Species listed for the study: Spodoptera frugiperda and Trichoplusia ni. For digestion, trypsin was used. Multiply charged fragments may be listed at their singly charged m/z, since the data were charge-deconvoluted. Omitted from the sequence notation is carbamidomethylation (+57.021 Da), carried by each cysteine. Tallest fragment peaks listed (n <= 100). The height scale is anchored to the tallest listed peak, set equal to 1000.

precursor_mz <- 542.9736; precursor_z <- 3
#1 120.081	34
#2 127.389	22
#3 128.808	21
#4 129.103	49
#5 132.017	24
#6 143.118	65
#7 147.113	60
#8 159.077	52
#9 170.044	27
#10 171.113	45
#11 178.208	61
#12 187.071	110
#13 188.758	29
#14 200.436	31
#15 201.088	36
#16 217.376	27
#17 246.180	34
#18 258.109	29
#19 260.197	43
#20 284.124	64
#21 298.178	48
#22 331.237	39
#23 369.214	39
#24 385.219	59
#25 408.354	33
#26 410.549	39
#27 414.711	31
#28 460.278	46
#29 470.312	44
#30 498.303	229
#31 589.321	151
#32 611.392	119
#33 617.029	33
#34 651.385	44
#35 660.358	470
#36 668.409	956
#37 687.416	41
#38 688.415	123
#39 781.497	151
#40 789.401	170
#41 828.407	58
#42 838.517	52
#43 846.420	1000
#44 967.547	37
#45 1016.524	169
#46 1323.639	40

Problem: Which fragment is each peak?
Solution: 147.113 y1 | 260.197 y2 | 331.237 y3 | 460.278 y4 | 589.321 y5 | 660.358 y6 | 789.401 y7 | 846.420 y8 | 1016.524 y10 | 385.219 b4 | 498.303 b5 | 611.392 b6 | 668.409 b7 | 781.497 b8 | 838.517 b9 | 967.547 b10 | 129.103 y1-18 | 828.407 y8-18 | 414.711 y8-18^2 | 651.385 b7-17 | 470.312 a5 | 143.118 internal LG-28 | 159.077 internal GE-28 | 171.113 internal LG | 187.071 internal GE | 201.088 internal EA | 258.109 internal GEA

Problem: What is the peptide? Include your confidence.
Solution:
* KGQALLGLGEAEEALK (0.99)